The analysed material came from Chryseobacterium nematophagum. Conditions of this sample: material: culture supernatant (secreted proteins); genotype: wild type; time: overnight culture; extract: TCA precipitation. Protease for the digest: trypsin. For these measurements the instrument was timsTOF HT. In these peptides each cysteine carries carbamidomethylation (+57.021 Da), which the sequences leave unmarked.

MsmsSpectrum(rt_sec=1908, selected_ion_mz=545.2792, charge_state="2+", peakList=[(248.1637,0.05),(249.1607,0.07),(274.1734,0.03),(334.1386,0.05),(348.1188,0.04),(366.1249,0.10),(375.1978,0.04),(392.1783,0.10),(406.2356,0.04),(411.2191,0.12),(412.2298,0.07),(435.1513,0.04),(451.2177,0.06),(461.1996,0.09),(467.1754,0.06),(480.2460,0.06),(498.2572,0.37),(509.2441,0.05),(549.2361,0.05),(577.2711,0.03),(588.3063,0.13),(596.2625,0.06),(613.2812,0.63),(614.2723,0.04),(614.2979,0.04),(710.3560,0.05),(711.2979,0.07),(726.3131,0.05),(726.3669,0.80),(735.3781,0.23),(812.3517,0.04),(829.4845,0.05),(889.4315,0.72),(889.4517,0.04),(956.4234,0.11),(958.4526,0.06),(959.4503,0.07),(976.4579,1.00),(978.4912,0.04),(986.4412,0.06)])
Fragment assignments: {"976.4579": "y8", "726.3669": "y6", "889.4315": "y7", "613.2812": "y5", "498.2572": "y4", "411.2191": "y3", "959.4503": "y8-NH3", "958.4526": "y8-H2O", "467.1754": "int DSYT", "596.2625": "y5-NH3", "480.2460": "y4-H2O", "248.1637": "y2"}
Match: ISYLDSYTK
Confidence in the match: almost certain
Not ruled out: none in contention
Modified residues: none
Chemical formula: C50H76N10O17
Monoisotopic mass: 1088.5390 Da
Explained intensity: 69%
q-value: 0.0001
Neutral mass: 1088.544 Da
Stretches of unproven order: T8-K9